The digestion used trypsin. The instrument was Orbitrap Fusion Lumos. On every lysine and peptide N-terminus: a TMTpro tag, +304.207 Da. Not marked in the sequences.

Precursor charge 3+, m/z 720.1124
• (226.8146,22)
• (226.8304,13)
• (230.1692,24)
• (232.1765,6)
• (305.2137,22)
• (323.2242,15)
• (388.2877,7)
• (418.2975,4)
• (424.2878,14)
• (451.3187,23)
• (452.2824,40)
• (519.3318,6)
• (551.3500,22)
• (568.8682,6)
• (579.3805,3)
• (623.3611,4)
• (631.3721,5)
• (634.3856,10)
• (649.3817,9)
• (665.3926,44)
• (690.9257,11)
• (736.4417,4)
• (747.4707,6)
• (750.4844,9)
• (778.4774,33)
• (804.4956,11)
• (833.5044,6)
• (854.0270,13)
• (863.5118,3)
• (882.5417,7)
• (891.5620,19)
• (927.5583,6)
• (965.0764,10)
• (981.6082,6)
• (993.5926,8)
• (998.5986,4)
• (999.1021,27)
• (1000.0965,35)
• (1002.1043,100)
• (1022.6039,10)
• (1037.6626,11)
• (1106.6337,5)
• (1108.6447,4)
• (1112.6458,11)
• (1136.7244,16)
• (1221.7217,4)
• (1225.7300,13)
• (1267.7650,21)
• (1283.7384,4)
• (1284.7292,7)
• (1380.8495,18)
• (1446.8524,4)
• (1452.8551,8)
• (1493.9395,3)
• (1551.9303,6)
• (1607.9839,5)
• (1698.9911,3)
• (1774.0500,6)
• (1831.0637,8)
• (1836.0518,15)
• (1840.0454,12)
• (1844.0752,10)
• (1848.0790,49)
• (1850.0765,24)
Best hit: FVNILMVD[Dehydrated]GKK, probability 90%
Elemental formula: C82[13C]21H171N17[15N]6O23S
Calculated monoisotopic mass: 2157.3166 Da
Explained intensity: 42%
Backbone bonds with an ion: 8 of 10
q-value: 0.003
Measured neutral mass: 2157.315 Da
Order not shown by the fragments: D8-K10
Fragment ions: 665.3926 = b3, 452.2824 = b1, 778.4774 = b4, 451.3187 = y1, 551.3500 = b2, 305.2137 = intact tag, 1267.7650 = y6, 891.5620 = b5, 1380.8495 = y7, 1136.7244 = y5, 424.2878 = a1, 854.0270 = y10²⁺, 1037.6626 = y4, 690.9257 = y7²⁺, 804.4956 = y9²⁺, 1022.6039 = b6, 634.3856 = y6²⁺, 750.4844 = a4, 568.8682 = y5²⁺, 519.3318 = y4²⁺, 747.4707 = y8²⁺, 1607.9839 = y9, 1493.9395 = y8